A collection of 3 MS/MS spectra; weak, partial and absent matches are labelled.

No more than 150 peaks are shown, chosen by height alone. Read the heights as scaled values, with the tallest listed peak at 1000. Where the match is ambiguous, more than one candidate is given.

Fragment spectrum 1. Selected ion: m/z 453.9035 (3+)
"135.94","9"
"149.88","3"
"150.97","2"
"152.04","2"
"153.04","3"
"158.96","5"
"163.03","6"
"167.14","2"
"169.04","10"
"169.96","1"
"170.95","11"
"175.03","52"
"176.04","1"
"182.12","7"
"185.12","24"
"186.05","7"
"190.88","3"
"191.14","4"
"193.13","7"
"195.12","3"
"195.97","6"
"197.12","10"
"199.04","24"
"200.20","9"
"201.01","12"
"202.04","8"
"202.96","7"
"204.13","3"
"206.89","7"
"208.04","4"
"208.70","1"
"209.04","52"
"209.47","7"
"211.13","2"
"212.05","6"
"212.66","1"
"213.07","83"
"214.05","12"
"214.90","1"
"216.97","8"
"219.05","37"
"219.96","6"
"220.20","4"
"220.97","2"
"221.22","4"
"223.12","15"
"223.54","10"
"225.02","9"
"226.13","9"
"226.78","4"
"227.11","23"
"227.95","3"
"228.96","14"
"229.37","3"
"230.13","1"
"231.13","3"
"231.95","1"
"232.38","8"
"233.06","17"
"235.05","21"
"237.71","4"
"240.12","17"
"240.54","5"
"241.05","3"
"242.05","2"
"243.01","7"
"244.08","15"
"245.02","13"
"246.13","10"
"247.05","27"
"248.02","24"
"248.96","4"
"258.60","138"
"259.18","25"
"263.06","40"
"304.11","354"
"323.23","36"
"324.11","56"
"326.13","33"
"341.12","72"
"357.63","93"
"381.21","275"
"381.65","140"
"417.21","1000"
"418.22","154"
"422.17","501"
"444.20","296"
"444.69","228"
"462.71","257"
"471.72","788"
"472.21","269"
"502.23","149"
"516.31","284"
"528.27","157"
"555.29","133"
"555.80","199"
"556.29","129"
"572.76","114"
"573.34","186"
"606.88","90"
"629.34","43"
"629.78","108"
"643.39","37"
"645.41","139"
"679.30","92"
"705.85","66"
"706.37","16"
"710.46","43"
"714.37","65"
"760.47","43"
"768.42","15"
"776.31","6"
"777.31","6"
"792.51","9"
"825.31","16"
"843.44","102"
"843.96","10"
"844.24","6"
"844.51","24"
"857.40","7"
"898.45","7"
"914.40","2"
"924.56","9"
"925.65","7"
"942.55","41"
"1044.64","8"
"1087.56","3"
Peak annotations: 175.03 (y1), 209.04 (y3++), 258.60 (y4++ or b5++), 304.11 (y2), 417.21 (y3), 418.22 (y3 isotope), 422.17 (b8++), 462.71 (b9-H2O++), 471.72 (b9++), 516.31 (y4), 528.27 (b10++), 843.44 (b8), 942.55 (b9)
Call: ATVDQAEQVIER with an M+1 precursor
Confidence in the match: moderate
Other contenders: ATVDQAQEVIER with an M+1 precursor, very low
The peaks leave doubt about the order of one residue pair.

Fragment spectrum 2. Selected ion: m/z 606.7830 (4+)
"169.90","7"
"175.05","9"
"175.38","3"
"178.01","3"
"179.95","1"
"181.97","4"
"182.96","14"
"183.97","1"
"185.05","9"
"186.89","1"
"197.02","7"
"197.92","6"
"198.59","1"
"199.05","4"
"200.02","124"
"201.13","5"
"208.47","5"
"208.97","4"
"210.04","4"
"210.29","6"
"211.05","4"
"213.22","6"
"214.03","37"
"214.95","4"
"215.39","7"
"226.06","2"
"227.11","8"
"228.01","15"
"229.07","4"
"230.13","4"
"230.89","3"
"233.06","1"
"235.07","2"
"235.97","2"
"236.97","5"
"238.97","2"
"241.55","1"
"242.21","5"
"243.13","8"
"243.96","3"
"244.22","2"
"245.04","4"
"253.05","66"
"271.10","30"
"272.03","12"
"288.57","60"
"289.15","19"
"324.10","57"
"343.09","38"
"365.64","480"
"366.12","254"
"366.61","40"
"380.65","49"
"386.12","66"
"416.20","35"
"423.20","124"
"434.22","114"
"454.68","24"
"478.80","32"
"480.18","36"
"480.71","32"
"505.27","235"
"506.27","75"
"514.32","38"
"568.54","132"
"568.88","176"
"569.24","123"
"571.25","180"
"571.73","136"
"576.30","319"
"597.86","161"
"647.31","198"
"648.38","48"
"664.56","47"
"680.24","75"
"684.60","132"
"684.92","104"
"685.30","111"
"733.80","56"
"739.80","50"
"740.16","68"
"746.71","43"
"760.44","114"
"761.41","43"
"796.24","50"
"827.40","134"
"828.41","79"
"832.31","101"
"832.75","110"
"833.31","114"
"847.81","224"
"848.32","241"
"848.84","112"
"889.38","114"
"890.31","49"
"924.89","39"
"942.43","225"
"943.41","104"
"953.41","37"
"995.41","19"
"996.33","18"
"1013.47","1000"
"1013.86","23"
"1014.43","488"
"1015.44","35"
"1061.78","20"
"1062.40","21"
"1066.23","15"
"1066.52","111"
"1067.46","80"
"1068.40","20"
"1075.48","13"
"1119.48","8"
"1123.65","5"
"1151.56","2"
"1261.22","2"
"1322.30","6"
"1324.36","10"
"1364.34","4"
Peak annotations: nothing assigned
Call: unassigned

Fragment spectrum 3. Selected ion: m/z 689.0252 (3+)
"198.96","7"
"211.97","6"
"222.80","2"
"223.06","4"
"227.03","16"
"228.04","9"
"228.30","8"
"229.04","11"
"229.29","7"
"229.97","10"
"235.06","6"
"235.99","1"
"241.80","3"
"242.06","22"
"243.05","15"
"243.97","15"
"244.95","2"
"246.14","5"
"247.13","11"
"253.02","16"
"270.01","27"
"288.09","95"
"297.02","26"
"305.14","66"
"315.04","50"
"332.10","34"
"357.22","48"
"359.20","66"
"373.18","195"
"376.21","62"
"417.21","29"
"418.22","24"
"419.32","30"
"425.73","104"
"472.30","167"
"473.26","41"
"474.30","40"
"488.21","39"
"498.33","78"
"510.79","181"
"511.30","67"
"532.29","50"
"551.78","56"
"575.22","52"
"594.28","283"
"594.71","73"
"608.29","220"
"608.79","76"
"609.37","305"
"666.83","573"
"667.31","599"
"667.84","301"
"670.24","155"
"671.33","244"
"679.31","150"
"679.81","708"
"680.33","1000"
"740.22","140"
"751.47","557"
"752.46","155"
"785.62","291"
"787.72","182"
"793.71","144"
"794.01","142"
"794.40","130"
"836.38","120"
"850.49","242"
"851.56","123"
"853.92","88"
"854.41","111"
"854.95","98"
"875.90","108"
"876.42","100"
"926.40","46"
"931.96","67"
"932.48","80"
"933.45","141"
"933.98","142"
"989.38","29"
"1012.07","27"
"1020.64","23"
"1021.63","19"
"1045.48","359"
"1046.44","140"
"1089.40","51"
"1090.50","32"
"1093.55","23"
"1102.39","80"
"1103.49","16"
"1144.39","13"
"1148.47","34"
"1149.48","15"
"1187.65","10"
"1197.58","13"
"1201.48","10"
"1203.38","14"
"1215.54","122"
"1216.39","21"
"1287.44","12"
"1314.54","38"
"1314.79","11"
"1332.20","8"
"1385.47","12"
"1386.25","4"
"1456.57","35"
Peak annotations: 297.02 (b4-H2O), 305.14 (y5++), 315.04 (b4), 359.20 (y3), 376.21 (y7++), 472.30 (y4), 473.26 (y4 isotope), 510.79 (y10++), 551.78 (b12++), 608.29 (b13++), 609.37 (y5), 680.33 (y6), 751.47 (y7), 752.46 (y7 isotope), 850.49 (y8), 851.56 (y8 isotope), 854.41 (b18++), 875.90 (y17++), 933.98 (y18++), 1020.64 (y10), 1045.48 (b11), 1046.44 (b11 isotope), 1102.39 (b12), 1103.49 (b12 isotope), 1215.54 (b13), 1216.39 (b13 isotope), 1314.54 (b14), 1456.57 (b16)
Call: AGADACERVGDGLVAAHIIAR
Confidence in the match: very high
Other contenders: n/a

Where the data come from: Digestion: trypsin. The instrument in this experiment was LTQ Orbitrap Elite. Fragment tolerance: 0.5 m/z.